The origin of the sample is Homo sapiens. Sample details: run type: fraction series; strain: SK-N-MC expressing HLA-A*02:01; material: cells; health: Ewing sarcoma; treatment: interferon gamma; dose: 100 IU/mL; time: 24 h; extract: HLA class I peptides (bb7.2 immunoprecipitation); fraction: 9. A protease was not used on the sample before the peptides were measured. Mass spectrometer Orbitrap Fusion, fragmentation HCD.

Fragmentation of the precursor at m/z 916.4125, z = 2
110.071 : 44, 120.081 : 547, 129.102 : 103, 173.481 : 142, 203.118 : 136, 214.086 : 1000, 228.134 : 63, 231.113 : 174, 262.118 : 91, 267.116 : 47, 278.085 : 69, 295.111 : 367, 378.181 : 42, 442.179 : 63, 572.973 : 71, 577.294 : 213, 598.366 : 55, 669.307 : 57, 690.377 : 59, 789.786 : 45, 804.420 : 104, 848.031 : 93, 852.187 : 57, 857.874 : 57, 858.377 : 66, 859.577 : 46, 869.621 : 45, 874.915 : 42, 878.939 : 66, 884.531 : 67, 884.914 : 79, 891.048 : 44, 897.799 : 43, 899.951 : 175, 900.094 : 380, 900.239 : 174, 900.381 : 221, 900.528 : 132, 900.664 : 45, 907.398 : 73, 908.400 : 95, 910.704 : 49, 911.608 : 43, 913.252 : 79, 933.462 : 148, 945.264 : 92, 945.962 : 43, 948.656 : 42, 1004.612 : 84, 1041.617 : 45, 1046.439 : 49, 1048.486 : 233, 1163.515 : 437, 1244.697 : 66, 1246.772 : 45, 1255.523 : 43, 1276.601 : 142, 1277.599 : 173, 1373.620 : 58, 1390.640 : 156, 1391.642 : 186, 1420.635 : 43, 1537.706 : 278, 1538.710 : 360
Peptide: FM[Oxidation]FNLDDENIRTSDV (99%)
PTMs: oxidation on M2; Molecular formula: C78H118N20O29S; Precursor mass error: +0.6 ppm; Share of listed intensity explained: 49%; Protein's organism: Homo sapiens; Neutral mass: 1830.810 Da; Stretches of unproven order: F1-M2, R11-D14
Explained peaks: 120.08 Imm-F; 231.11 b(2)-64; 267.12 a(2); 295.11 b(2); 378.18 b(3)-64; 442.18 b(3); 577.29 y(5); 669.31 b(5); 690.38 y(6); 804.42 y(7); 857.87 b(14)^2+; 858.38 b(14)^2+ isotope; 907.40 p-18^2+; 933.46 y(8); 1048.49 y(9); 1163.52 y(10); 1255.52 b(10); 1276.60 y(11); 1277.60 y(11) isotope; 1373.62 y(12)-17; 1390.64 y(12); 1391.64 y(12) isotope; 1537.71 y(13); 1538.71 y(13) isotope